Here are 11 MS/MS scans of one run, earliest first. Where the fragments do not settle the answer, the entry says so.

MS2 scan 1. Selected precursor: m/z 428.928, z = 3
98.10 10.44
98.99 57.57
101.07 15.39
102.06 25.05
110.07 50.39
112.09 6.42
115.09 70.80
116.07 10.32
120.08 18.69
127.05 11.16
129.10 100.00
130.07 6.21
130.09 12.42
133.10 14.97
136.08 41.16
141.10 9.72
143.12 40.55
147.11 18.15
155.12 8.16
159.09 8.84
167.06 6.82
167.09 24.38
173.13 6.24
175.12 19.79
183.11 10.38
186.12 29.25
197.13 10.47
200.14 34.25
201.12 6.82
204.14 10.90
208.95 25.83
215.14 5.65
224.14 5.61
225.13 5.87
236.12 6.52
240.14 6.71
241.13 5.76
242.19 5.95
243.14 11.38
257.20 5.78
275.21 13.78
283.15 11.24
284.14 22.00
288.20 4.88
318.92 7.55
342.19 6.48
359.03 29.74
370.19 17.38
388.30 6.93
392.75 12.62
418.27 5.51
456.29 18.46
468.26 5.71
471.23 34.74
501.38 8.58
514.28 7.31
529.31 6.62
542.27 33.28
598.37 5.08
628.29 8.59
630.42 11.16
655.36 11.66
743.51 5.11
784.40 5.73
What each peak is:
| m/z | ion |
|---|---|
| 147.11 | y1 +K |
| 275.21 | y2 +K |
| 388.30 | y3 +I |
| 501.38 | y4 +L |
| 630.42 | y5 +E |
| 743.51 | y6 +L |
| 342.19 | b2 +[Carbamidomethyl]-RQ |
| 471.23 | b3 +E |
| 236.12 | b3(2+) |
| 542.27 | b4 +A |
| 655.36 | b5 +L |
| 784.40 | b6 +E |
| 129.10 | y1-H2O |
| 130.09 | y1-NH3 |
| 257.20 | y2-H2O |
| 514.28 | a4 |
| 101.07 | imm Q |
| 102.06 | imm E |
| 112.09 | imm R-NH3 |
Best candidate: [Carbamidomethyl]-RQEALELIKK (prob. 0.60); alternatively none of these (prob. 0.40)
Observed mass: 1283.762 Da

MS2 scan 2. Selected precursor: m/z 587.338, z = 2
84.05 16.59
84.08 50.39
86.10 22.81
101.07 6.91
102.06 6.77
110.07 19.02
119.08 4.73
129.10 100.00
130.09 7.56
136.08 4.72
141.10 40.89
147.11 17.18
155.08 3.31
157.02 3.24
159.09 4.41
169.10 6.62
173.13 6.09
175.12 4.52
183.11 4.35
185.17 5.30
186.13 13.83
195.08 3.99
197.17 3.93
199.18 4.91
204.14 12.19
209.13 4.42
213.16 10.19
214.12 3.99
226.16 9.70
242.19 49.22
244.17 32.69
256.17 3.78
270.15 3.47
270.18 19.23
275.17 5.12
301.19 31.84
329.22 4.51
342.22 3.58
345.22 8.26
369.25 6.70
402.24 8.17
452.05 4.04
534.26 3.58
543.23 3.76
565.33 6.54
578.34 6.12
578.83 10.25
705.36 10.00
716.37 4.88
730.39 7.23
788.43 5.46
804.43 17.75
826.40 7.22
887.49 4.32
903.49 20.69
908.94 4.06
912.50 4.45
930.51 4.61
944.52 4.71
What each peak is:
| m/z | ion |
|---|---|
| 147.11 | y1 +K |
| 244.17 | y2 +P |
| 345.22 | y3 +T |
| 788.43 | y7 |
| 887.49 | y8 +V |
| 730.39 | b6 |
| 930.51 | b8 +VT |
| 129.10 | y1-H2O |
| 130.09 | y1-NH3 |
| 226.16 | y2-H2O |
| 270.15 | b2-NH3 |
| 912.50 | b8-H2O |
| 578.34 | parent-H2O(2+) |
| 578.83 | parent-NH3(2+) |
| 84.08 | imm K-NH3 |
| 159.09 | imm W |
Best candidate: K[Carbamidomethyl]TVSWAVTPK (prob. 0.75); alternatively [Carbamidomethyl]-KTVSWAVTPK (prob. 0.15)
The site of the modification is ambiguous.
Species: Mus musculus | Observed mass: 1172.661 Da

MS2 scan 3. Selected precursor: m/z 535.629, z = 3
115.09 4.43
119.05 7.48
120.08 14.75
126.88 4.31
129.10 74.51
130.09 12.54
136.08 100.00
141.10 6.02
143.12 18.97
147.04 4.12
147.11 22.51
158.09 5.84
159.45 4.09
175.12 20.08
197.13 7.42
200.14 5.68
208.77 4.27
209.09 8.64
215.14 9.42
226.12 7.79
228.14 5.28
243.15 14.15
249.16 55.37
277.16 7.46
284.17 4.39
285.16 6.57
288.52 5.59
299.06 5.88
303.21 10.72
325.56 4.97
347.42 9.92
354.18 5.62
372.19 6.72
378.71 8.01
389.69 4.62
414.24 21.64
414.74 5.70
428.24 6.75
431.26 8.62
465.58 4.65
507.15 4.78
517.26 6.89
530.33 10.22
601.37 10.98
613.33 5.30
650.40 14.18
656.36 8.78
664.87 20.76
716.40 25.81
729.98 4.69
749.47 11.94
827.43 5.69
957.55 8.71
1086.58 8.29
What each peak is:
| m/z | ion |
|---|---|
| 147.11 | y1 +K |
| 303.21 | y3 +GV |
| 431.26 | y4 +Q |
| 530.33 | y5 +V |
| 601.37 | y6 +A |
| 716.40 | y7 +N[Deamidated] |
| 957.55 | y9 +IQ |
| 1086.58 | y10 +E |
| 664.87 | y12(2+) +NK |
| 277.16 | b2 +YI |
| 129.10 | y1-H2O |
| 130.09 | y1-NH3 |
| 414.24 | y4-NH3 |
| 827.43 | y8-NH3 |
| 656.36 | y12-NH3(2+) |
| 249.16 | a2 |
| 200.14 | int(IN-CO) |
| 228.14 | int(IN) |
| 243.15 | int(NK) |
| 285.16 | int(VQG) |
| 354.18 | int(NKE-H2O) |
| 372.19 | int(NKE) |
| 136.08 | imm Y |
Best candidate: YINKEIQN[Deamidated]AVQGVK (prob. 0.99)
Elemental formula: C71H117N19O23 | Species: Mus musculus | Observed mass: 1603.865 Da | Order taken from the database: Y1-I2, N3-K4, I6-Q7, G12-V13

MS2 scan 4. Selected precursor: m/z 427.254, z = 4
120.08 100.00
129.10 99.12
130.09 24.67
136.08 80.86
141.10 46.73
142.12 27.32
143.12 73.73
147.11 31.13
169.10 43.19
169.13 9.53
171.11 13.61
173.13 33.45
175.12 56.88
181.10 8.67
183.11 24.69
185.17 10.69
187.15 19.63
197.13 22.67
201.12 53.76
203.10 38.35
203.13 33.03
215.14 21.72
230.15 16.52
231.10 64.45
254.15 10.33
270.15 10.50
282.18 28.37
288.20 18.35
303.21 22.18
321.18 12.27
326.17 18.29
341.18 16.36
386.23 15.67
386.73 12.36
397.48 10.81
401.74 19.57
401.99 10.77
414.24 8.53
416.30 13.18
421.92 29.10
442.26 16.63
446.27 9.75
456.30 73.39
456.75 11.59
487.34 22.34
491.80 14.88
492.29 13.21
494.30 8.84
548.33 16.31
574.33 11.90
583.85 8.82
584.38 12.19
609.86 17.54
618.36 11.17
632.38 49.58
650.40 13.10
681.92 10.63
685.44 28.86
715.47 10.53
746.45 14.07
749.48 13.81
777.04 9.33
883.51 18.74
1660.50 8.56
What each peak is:
| m/z | ion |
|---|---|
| 147.11 | y1 +K |
| 173.13 | y3(2+) +VV |
| 618.36 | y5 +D[Carbamidomethyl]T |
| 746.45 | y6 +K |
| 883.51 | y7 +H |
| 442.26 | y7(2+) |
| 491.80 | y8(2+) +V |
| 548.33 | y9(2+) +L |
| 583.85 | y10(2+) +A |
| 632.38 | y11(2+) +P |
| 421.92 | y11(3+) |
| 681.92 | y12(2+) +V |
| 215.14 | b2 +LT |
| 129.10 | y1-H2O |
| 130.09 | y1-NH3 |
| 197.13 | b2-H2O |
| 326.17 | b3-H2O |
| 187.15 | a2 |
| 282.18 | int(PAL) |
Best candidate: LTEVPALVHKD[Carbamidomethyl]TVVK (prob. 0.35); alternatively LTEVPALVHK[Carbamidomethyl]DTVVK (prob. 0.15); alternatively none of these (prob. 0.50)
The site of the modification is ambiguous.
Observed mass: 1704.987 Da

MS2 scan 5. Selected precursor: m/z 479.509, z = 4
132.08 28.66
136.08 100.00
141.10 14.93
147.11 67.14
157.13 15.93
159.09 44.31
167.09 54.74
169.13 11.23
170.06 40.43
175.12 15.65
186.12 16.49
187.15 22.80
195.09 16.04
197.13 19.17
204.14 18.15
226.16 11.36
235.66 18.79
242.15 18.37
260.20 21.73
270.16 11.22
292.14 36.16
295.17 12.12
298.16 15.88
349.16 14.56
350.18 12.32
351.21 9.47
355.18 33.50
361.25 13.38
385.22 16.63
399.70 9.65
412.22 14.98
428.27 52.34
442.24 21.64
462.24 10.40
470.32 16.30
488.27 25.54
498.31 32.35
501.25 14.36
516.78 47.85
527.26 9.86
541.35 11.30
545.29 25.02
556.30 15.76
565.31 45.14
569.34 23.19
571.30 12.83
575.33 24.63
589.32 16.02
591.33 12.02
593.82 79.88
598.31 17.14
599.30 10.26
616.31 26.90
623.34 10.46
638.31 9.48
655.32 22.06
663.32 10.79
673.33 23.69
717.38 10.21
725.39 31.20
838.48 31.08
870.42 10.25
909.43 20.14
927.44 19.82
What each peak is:
| m/z | ion |
|---|---|
| 147.11 | y1 +K |
| 260.20 | y2 +I |
| 361.25 | y3 +T |
| 725.39 | y6 +NSY |
| 838.48 | y7 +L |
| 488.27 | y8(2+) +H |
| 516.78 | y9(2+) +G |
| 565.31 | y10(2+) +P |
| 501.25 | b3 +WK[Carbamidomethyl]E |
| 673.33 | b5 +AT |
| 442.24 | b7(2+) +IP |
| 556.30 | y10-H2O(2+) |
| 355.18 | b2-NH3 |
| 655.32 | b5-H2O |
| 462.24 | b8-NH3(2+) |
| 292.14 | int(PGH) |
| 136.08 | imm Y |
| 159.09 | imm W |
Best candidate: WK[Carbamidomethyl]EATIPGHLNSYTIK (prob. 0.30); alternatively [Carbamidomethyl]-WKEATIPGHLNSYTIK (prob. 0.30); alternatively WKEATIPGH[Carbamidomethyl]LNSYTIK (prob. 0.10); alternatively WKE[Carbamidomethyl]ATIPGHLNSYTIK (prob. 0.05); alternatively none of these (prob. 0.25)
The site of the modification is ambiguous.
Observed mass: 1914.007 Da

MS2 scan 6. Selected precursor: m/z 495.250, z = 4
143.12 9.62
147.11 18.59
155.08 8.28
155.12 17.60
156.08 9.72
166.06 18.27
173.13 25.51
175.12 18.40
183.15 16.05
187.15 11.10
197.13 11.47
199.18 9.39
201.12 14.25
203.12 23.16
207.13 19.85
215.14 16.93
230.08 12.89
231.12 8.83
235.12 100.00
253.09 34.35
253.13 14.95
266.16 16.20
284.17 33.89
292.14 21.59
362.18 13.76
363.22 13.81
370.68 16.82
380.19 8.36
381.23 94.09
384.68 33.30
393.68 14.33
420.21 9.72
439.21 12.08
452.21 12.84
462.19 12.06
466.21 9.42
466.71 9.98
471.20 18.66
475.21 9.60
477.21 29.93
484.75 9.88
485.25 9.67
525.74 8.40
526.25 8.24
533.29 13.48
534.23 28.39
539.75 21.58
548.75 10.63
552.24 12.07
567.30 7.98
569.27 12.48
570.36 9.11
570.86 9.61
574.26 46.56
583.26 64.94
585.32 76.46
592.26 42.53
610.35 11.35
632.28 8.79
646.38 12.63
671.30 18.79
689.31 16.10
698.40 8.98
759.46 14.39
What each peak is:
| m/z | ion |
|---|---|
| 147.11 | y1 +K |
| 284.17 | y2 +H |
| 381.23 | y3 +P |
| 585.32 | y5 +GF |
| 698.40 | y6 +I |
| 380.19 | b3 +ELH |
| 552.24 | b4 +D[Carbamidomethyl] |
| 393.68 | b6(2+) +PH |
| 475.21 | b7(2+) +Y |
| 548.75 | b8(2+) +F |
| 592.26 | b9(2+) +S |
| 266.16 | y2-H2O |
| 363.22 | y3-H2O |
| 362.18 | b3-H2O |
| 534.23 | b4-H2O |
| 384.68 | b6-H2O(2+) |
| 466.21 | b7-H2O(2+) |
| 539.75 | b8-H2O(2+) |
| 583.26 | b9-H2O(2+) |
| 215.14 | a2 |
| 207.13 | int(PH-CO) |
| 235.12 | int(PH) |
| 439.21 | int(GFPH) |
| 632.28 | int(PHYFS) |
| 466.71 | b7-H2O(2+) iso1 |
Best candidate: ELHD[Carbamidomethyl]PHYFSPIGFPHK (prob. 0.30); alternatively [Carbamidomethyl]-ELHDPHYFSPIGFPHK (prob. 0.20); alternatively ELH[Carbamidomethyl]DPHYFSPIGFPHK (prob. 0.10); alternatively ELHDPH[Carbamidomethyl]YFSPIGFPHK (prob. 0.05); alternatively none of these (prob. 0.35)
The site of the modification is ambiguous.
Observed mass: 1976.971 Da

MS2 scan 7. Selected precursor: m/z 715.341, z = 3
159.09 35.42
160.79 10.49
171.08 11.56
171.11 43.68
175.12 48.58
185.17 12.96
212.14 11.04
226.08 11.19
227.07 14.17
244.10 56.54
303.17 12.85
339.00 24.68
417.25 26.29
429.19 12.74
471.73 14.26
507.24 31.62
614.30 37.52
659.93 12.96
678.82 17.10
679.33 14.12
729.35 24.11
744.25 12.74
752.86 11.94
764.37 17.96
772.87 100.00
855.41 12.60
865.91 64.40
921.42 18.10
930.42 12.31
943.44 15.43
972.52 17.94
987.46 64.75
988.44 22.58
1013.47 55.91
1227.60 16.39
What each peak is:
| m/z | ion |
|---|---|
| 175.12 | y1 +R |
| 417.25 | y3 +IE |
| 855.41 | y6 +H[Carbamidomethyl]ED |
| 471.73 | y7(2+) +S |
| 1013.47 | y8 +A |
| 507.24 | y8(2+) |
| 1227.60 | y10 +TI |
| 614.30 | y10(2+) |
| 678.82 | y11(2+) +E |
| 729.35 | y12(2+) +T |
| 772.87 | y13(2+) +S |
| 865.91 | y14(2+) +W |
| 987.46 | y16(2+) +DQ |
| 171.11 | b2 +AV |
| 764.37 | y13-NH3(2+) |
| 921.42 | y15-NH3(2+) |
| 244.10 | int(DQ) |
| 159.09 | imm W |
Best candidate: AVDQWSTETIASH[Carbamidomethyl]EDIER (prob. 0.50); alternatively AVDQWSTETIASHE[Carbamidomethyl]DIER (prob. 0.15); alternatively AVDQWSTETIASHED[Carbamidomethyl]IER (prob. 0.10); alternatively none of these (prob. 0.25)
The site of the modification is ambiguous.
Observed mass: 2143.001 Da

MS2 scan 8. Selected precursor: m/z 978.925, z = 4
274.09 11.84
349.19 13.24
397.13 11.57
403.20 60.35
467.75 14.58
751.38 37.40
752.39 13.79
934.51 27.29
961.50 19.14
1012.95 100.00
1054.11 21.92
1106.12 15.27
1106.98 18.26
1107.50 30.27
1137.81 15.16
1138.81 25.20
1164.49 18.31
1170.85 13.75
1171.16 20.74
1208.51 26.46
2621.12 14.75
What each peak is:
| m/z | ion |
|---|---|
| 934.51 | y8 |
| 467.75 | y8(2+) |
| 1012.95 | y17(2+) |
| 1106.98 | y19(2+) +ST |
| 1164.49 | y20(2+) +D |
| 1054.11 | y28(3+) |
| 1137.81 | y31(3+) +PPG |
| 403.20 | b4 |
| 751.38 | b8 |
| 349.19 | int(PPPG) |
Best candidate: APFSPPPGPPC[Carbamidomethyl]C[Carbamidomethyl]SGSSDSTPGC[Carbamidomethyl]SRDC[Carbamidomethyl]EEPLTSYTPR selected as M+2 (prob. 0.60); alternatively none of these (prob. 0.40)
Observed mass: 3911.671 Da (M+2 peak)

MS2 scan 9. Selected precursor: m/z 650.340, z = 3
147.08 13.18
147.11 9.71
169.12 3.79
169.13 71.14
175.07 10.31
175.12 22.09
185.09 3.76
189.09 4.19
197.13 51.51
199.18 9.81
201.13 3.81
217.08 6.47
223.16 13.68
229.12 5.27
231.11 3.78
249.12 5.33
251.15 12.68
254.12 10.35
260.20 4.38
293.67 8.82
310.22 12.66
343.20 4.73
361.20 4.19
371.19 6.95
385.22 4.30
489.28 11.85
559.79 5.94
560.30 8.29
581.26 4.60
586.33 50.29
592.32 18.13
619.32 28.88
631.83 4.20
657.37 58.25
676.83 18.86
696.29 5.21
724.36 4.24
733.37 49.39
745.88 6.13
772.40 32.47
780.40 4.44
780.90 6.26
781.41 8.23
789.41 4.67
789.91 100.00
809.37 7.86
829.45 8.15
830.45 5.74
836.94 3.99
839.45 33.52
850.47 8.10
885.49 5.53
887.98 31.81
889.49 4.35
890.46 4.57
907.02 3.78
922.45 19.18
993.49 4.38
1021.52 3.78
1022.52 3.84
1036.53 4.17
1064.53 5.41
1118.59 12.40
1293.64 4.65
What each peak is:
| m/z | ion |
|---|---|
| 175.12 | y1 +R |
| 489.28 | y4 +SNL |
| 586.33 | y5 +P |
| 293.67 | y5(2+) |
| 657.37 | y6 +A |
| 772.40 | y7 +D |
| 885.49 | y8 +I |
| 676.83 | y13(2+) |
| 733.37 | y14(2+) +I |
| 789.91 | y15(2+) +I |
| 839.45 | y16(2+) +V |
| 887.98 | y17(2+) +P |
| 592.32 | y17(3+) |
| 175.07 | b2 +SS |
| 371.19 | b4 +PV |
| 993.49 | b10 |
| 1064.53 | b11 +A |
| 385.22 | y3-NH3 |
| 724.36 | y14-H2O(2+) |
| 780.90 | y15-H2O(2+) |
| 830.45 | y16-H2O(2+) |
| 254.12 | b3-H2O |
| 147.08 | a2 |
| 343.20 | a4 |
| 169.13 | int(PV-CO) |
| 185.09 | int(SP) |
| 189.09 | int(ST) |
| 197.13 | int(PV) |
| 201.13 | int(ID-CO) |
| 229.12 | int(ID) |
| 310.22 | int(PVI) |
| 781.41 | y15-H2O(2+) iso1 |
Best candidate: SSPVIIDASTAIDAPSNLR and a sodium ion in place of a proton (+21.982 Da), position not fixed by the fragments (prob. 0.90)
Species: Mus musculus | Observed mass: 1947.998 Da

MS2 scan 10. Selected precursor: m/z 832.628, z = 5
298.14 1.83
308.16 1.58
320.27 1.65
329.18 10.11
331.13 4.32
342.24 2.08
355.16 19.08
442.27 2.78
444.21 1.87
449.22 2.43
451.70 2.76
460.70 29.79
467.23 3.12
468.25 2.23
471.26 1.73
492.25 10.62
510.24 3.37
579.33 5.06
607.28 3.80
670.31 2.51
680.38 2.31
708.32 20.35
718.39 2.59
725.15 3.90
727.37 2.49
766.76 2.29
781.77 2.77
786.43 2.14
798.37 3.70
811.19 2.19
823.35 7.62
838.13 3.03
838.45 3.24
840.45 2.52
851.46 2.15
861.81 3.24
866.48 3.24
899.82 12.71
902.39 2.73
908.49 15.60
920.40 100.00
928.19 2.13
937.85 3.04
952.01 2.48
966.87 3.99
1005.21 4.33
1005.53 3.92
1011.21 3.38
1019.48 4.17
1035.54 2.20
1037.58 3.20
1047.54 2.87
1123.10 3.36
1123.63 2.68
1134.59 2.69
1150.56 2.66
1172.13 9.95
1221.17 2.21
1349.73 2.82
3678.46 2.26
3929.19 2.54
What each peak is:
| m/z | ion |
|---|---|
| 492.25 | y4 |
| 607.28 | y5 +D |
| 708.32 | y6 +T |
| 823.35 | y7 +D |
| 920.40 | y8 +P |
| 460.70 | y8(2+) |
| 1019.48 | y9 +V |
| 510.24 | y9(2+) |
| 329.18 | b3 +[Carbamidomethyl]-TVA |
| 442.27 | b4 +I |
| 579.33 | b5 +H |
| 680.38 | b6 +T |
| 908.49 | b8 +LD |
| 1134.59 | b10 +PE |
| 1172.13 | b22(2+) |
| 781.77 | b22(3+) |
| 899.82 | b26(3+) |
| 1047.54 | b30(3+) |
| 902.39 | y8-H2O |
| 451.70 | y8-H2O(2+) |
| 331.13 | int(SDQ) |
| 355.16 | int(PAAD) |
| 444.21 | int(LSDQ) |
| 467.23 | int(HTLD) |
| 468.25 | int(PAADL) |
Best candidate: [Carbamidomethyl]-TVAIHTLDPEKLGQGGVQKVDVPAADLSDQVPDTDSETR (prob. 0.40); alternatively none of these (prob. 0.60)
Observed mass: 4158.104 Da

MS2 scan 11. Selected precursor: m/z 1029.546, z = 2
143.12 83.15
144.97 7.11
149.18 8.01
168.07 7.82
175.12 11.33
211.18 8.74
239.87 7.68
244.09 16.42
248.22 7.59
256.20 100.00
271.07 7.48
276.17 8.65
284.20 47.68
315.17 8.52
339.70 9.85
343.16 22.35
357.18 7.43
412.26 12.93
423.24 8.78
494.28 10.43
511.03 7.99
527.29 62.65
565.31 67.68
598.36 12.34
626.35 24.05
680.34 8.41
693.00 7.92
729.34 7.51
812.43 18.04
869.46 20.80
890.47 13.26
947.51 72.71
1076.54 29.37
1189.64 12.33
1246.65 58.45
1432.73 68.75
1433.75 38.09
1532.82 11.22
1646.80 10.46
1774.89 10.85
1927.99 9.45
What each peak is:
| m/z | ion |
|---|---|
| 175.12 | y1 +R |
| 276.17 | y2 +T |
| 423.24 | y3 +F |
| 494.28 | y4 +A |
| 565.31 | y5 +A |
| 680.34 | y6 +D |
| 890.47 | y8 +PI |
| 947.51 | y9 +G |
| 1076.54 | y10 +E |
| 1189.64 | y11 +I |
| 1246.65 | y12 +G |
| 1432.73 | y13 +W |
| 1774.89 | y16 +QDV |
| 284.20 | b2 +[Carbamidomethyl]-LI |
| 412.26 | b3 +Q |
| 527.29 | b4 +D |
| 626.35 | b5 +V |
| 812.43 | b6 +W |
| 869.46 | b7 +G |
| 143.12 | a1 |
| 256.20 | a2 |
| 598.36 | a5 |
| 244.09 | int(QD) |
| 343.16 | int(QDV) |
| 357.18 | int(IQD) |
Best candidate: [Carbamidomethyl]-LIQDVWGIEGPIDAAFTR (prob. 0.75); alternatively none of these (prob. 0.25)
Observed mass: 2057.077 Da

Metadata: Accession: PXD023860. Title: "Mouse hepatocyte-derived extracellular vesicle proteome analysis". The sample derives from Mus musculus. Study of the proteome of extracellular vesicles released by wild-type mouse AML12 hepatocytes, examining fibronectin (FN1) as an EV constituent. EVs were purified from serum-free conditioned medium by differential ultracentrifugation and analysed by shotgun proteomics; no comparison groups are present in the deposited runs. EVs from 48 h serum-free AML12 conditioned medium by sequential centrifugation and double 100,000 g ultracentrifugation; Rapigest lysis, reduction, alkylation, trypsin digestion; nanoLC-MS/MS on Q Exactive, positive mode, top-10 DDA, m/z 400-1600. The proteins had been digested by trypsin. The spectra were recorded on Q Exactive.